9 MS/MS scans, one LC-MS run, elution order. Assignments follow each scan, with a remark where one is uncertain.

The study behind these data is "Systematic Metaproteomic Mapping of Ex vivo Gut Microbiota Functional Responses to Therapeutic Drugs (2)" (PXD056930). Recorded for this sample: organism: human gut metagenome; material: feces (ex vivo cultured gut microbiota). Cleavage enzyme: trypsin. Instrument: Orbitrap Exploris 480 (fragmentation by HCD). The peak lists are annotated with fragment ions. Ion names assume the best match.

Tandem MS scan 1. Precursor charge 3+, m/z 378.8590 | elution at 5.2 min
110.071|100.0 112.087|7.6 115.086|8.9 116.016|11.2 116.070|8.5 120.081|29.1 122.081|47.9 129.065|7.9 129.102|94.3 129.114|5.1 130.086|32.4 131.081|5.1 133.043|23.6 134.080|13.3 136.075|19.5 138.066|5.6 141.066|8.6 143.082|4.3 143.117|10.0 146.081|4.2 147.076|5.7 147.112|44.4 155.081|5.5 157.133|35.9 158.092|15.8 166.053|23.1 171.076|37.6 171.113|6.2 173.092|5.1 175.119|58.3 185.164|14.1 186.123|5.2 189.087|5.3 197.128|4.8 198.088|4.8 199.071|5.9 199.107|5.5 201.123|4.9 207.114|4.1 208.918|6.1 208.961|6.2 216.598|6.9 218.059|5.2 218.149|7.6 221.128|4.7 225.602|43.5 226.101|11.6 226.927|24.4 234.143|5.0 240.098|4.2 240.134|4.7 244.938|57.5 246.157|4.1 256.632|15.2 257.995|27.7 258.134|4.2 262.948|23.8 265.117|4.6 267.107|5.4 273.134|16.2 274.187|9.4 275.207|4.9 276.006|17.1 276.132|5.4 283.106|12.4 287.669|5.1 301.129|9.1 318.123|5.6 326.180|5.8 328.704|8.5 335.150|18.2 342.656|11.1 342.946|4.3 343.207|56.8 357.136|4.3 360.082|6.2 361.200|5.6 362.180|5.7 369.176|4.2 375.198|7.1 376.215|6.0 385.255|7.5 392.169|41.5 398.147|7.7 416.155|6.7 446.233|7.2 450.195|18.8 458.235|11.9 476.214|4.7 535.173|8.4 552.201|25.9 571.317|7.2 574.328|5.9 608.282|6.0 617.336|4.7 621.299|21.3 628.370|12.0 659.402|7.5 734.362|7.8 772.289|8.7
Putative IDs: unknown

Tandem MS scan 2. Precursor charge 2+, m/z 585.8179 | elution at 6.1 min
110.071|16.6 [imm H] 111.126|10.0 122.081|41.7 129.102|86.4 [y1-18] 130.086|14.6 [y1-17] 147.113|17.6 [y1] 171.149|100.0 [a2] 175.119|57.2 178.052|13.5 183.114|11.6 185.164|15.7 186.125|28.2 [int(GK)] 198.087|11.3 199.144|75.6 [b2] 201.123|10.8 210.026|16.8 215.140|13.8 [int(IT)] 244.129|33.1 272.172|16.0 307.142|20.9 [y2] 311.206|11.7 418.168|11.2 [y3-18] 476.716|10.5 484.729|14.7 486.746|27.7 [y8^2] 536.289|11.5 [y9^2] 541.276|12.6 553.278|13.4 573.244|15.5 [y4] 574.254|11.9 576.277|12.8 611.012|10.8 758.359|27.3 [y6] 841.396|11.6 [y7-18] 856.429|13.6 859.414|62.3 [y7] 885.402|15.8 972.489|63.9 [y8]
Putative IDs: {"VVITGKHEC[+57.0215]K": "confident"}
Formula: C50H87N15O15S; Calculated mass: 1169.6227 Da; Mass error: -1.2 ppm; Bond coverage: 7 of 9

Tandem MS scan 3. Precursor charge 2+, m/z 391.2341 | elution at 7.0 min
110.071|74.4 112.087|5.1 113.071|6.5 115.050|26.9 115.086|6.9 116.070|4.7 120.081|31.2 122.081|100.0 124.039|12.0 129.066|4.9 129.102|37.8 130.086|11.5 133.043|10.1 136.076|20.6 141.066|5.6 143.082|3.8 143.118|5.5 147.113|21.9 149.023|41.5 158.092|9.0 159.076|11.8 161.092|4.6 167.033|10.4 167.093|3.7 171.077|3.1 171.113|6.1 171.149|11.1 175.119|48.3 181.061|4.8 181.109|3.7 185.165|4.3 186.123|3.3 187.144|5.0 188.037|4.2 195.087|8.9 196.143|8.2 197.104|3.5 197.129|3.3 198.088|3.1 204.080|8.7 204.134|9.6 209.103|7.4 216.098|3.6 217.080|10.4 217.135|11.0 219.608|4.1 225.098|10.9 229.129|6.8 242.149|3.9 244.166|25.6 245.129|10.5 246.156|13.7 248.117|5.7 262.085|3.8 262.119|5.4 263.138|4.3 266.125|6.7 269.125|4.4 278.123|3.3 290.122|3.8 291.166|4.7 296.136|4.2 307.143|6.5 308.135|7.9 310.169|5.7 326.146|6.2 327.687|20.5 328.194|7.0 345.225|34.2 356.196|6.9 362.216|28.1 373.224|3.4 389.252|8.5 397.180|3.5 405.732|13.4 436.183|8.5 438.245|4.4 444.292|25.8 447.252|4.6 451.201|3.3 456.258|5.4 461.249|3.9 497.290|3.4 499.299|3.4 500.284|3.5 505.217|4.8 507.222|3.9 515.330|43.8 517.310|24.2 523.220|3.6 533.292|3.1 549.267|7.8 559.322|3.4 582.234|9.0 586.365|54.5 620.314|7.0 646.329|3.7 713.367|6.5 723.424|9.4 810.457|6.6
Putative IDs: unassigned
Several fragments fit a peptide of similar m/z: GGM[+15.9949]TSHAAVVAR (3+, m/z 391.53): 115.050 -> b2, 175.119 -> y1, 246.156 -> y2, 262.085 -> b3, 345.225 -> y3, 444.292 -> y4, 515.330 -> y5, 586.365 -> y6, 723.424 -> y7, 810.457 -> y8

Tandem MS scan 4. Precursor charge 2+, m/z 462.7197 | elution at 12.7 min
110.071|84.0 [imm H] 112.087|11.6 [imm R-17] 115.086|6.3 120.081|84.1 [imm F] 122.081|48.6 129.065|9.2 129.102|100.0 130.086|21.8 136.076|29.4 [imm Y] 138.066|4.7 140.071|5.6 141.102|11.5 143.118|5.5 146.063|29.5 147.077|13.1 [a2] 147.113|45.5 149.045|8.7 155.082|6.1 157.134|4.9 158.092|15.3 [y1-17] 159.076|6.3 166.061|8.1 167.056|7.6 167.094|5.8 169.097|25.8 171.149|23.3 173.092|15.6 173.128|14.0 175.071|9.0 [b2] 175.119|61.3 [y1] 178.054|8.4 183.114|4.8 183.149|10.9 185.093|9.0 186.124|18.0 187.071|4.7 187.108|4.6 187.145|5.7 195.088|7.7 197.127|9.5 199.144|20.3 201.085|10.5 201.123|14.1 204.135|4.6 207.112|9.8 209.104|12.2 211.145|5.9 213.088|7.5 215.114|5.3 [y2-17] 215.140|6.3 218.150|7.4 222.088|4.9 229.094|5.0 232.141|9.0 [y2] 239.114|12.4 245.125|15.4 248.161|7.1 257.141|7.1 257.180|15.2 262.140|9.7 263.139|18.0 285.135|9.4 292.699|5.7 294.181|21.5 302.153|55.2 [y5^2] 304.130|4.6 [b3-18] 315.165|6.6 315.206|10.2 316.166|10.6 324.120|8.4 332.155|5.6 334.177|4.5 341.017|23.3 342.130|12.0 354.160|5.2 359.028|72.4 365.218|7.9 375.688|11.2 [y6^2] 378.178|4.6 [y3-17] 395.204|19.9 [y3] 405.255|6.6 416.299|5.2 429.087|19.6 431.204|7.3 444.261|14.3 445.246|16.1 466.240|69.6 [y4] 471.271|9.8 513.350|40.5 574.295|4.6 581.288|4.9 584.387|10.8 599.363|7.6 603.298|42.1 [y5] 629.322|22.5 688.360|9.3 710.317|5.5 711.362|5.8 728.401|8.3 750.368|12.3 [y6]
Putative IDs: {"SSFHAYGR": "fairly confident"}
Formula: C41H57N13O12; Calculated mass: 923.4250 Da; Mass error: -0.1 ppm; Bond coverage: 6 of 7

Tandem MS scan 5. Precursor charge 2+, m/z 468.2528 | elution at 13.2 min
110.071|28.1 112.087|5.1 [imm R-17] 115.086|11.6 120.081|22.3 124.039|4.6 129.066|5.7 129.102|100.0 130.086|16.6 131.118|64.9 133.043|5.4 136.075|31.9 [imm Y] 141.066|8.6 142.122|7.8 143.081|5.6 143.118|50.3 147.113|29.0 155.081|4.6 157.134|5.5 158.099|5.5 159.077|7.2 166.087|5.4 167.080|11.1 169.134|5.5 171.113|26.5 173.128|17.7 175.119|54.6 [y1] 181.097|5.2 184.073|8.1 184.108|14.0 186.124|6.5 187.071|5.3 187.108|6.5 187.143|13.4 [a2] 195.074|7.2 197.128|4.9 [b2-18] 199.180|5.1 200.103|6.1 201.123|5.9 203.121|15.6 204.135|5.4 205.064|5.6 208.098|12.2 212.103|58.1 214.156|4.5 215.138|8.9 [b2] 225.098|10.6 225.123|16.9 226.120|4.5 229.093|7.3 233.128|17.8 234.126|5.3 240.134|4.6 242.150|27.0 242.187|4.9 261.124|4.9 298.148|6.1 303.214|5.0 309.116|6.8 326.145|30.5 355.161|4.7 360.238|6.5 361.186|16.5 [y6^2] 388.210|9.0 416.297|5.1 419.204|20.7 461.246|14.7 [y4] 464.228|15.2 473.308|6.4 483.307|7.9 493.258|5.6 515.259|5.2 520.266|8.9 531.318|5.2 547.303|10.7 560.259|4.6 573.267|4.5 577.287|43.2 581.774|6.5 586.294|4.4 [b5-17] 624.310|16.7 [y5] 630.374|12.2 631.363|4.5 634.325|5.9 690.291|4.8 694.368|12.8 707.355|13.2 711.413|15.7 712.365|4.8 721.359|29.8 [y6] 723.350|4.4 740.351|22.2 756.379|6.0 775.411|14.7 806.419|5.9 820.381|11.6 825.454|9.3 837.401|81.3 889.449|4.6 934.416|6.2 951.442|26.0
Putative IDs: {"LTPYQSAR": "tentative"}

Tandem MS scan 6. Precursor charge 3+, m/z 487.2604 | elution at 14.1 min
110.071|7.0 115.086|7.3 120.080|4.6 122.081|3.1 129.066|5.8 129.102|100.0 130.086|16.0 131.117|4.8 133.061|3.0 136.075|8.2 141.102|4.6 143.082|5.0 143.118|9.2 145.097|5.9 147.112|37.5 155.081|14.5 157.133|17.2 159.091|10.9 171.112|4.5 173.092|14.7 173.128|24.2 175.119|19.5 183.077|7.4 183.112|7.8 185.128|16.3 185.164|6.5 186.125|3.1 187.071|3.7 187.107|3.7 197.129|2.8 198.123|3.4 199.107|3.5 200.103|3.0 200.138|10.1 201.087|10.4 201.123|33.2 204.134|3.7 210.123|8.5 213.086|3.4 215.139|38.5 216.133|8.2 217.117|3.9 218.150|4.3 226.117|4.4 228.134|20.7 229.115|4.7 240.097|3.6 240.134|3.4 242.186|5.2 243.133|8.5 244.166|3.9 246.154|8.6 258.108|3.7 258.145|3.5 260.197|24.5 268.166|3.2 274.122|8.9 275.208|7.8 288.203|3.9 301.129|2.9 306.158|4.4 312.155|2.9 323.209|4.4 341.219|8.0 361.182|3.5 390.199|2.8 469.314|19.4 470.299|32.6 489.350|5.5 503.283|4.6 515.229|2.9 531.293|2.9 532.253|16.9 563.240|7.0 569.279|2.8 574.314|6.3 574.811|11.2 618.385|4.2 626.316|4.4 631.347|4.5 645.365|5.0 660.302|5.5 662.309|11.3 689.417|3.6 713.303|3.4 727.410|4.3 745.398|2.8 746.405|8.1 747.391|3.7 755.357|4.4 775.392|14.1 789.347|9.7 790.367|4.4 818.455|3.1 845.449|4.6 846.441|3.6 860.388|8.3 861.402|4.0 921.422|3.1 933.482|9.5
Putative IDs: not identified

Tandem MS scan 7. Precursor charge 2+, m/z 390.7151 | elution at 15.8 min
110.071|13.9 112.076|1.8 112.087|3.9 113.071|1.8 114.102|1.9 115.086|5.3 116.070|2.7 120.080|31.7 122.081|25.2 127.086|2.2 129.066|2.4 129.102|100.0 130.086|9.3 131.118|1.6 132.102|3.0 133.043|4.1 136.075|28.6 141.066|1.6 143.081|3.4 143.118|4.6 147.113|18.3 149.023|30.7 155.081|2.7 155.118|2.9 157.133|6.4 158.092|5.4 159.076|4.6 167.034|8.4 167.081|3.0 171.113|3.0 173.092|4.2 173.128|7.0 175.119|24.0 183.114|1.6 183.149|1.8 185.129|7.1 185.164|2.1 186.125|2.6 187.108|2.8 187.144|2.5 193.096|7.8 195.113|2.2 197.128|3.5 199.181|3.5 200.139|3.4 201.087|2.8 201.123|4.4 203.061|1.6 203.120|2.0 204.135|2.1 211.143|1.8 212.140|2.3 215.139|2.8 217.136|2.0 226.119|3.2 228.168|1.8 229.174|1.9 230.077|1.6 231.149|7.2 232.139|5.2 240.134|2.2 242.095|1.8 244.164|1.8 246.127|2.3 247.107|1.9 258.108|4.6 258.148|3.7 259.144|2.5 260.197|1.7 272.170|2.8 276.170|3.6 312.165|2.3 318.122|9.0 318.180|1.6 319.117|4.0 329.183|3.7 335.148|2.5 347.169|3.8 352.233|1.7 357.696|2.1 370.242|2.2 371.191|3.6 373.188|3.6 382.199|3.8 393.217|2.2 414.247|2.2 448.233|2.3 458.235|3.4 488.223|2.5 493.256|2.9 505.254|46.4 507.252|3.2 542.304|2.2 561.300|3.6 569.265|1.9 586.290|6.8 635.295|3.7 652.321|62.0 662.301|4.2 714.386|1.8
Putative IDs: no confident match

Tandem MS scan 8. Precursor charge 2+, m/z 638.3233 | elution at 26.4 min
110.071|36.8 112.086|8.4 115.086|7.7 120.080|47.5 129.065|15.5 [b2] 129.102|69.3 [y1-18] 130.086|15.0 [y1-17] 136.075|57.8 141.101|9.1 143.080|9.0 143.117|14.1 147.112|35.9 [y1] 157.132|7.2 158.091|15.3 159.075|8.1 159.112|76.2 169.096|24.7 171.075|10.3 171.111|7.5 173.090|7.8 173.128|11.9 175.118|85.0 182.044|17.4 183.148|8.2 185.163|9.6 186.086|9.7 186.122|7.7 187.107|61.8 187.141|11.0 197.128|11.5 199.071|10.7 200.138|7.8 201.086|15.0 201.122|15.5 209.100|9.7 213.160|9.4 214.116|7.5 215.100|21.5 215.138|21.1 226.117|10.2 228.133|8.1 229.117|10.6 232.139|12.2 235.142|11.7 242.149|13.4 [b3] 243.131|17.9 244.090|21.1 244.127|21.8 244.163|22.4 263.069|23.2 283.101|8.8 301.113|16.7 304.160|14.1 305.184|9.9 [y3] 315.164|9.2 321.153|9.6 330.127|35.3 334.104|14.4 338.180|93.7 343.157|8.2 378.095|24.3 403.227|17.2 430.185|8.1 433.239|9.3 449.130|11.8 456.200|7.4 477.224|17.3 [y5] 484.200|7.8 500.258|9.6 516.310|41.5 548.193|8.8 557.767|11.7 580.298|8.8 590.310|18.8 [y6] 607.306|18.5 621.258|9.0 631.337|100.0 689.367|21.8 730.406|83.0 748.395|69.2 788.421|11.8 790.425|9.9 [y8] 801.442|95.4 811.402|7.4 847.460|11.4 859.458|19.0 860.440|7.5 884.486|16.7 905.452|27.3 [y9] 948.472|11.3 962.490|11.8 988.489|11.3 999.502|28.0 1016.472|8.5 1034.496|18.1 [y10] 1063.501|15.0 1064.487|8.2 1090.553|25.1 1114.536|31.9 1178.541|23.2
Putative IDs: {"GALEDTVIGDGTK": "fairly confident"}
Formula: C53H90N14O22; Calculated mass: 1274.6354 Da; Mass error: -2.6 ppm; Bond coverage: 8 of 12
Likely co-fragmented peptide: VDDM[+15.9949]AVDLVER (2+, m/z 639.30): 175.118 -> y1, 215.100 -> b2, 304.160 -> y2, 330.127 -> b3, 403.227 -> y3, 516.310 -> y4, 631.337 -> y5, 730.406 -> y6, 801.442 -> y7, 948.472 -> y8, 1063.501 -> y9

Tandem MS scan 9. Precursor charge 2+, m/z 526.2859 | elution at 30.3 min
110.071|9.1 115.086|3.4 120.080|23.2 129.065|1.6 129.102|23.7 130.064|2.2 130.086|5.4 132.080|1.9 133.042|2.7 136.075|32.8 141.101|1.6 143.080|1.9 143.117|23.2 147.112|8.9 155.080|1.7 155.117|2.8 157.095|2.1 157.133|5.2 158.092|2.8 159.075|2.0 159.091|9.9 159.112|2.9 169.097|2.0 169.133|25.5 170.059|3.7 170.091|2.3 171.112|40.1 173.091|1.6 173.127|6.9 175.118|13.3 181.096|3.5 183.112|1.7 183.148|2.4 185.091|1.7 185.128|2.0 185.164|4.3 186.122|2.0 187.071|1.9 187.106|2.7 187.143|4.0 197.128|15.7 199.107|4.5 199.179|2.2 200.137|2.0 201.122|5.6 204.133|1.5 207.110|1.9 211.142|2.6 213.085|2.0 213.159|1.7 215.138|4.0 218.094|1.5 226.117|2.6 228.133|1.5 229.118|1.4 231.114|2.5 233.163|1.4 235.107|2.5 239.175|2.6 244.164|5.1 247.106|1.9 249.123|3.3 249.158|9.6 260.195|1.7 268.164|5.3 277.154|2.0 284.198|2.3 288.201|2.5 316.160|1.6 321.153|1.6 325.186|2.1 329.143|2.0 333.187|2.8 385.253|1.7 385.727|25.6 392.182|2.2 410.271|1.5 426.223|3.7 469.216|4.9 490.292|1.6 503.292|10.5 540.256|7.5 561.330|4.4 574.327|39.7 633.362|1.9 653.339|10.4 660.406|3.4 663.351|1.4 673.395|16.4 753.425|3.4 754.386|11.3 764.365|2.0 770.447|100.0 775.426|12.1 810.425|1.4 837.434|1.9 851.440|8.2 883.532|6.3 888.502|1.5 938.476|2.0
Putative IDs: no peptide assigned